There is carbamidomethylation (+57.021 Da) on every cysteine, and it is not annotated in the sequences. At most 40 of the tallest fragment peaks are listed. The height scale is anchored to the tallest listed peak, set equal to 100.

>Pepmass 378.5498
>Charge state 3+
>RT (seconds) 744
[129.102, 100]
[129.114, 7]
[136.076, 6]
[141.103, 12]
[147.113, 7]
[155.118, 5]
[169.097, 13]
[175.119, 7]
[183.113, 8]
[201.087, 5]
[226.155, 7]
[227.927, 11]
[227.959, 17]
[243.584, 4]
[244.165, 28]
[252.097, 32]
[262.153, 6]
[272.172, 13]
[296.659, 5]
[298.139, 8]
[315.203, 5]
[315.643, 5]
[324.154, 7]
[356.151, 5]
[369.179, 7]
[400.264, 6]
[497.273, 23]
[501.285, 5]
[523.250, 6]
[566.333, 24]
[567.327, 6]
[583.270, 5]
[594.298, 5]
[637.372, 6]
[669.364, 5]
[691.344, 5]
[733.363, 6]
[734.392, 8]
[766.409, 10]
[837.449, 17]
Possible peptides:
1. AKPAEAPT(-h2o)AAPK (prob. 85%)
Modified residues: dehydration on T8
Elemental formula: C51H84N14O15
Matched intensity: 53%
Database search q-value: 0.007
Species: Heterocephalus glaber
Residues the ladder does not order: A1-P3, P7-A9
Fragment ions:
m/z 129.102: y(1)-H2O+
m/z 244.165: y(2)+
m/z 566.333: y(6)+
m/z 497.273: b(5)+
m/z 837.449: y(9)+
m/z 766.409: y(8)+
m/z 298.139: int PAE
m/z 183.113: b(2)-NH3+
m/z 147.113: y(1)+
m/z 226.155: y(2)-H2O+
m/z 369.179: int PAEA
m/z 637.372: y(7)+
m/z 315.203: y(3)+

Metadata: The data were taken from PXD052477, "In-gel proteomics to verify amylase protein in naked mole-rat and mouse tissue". Organisms in this study: Mus musculus and Heterocephalus glaber. Conditions of this sample: extract: in-gel tryptic digest. The digestion used trypsin. The mass spectrometer used was Orbitrap Exploris 480, with HCD as the fragmentation method.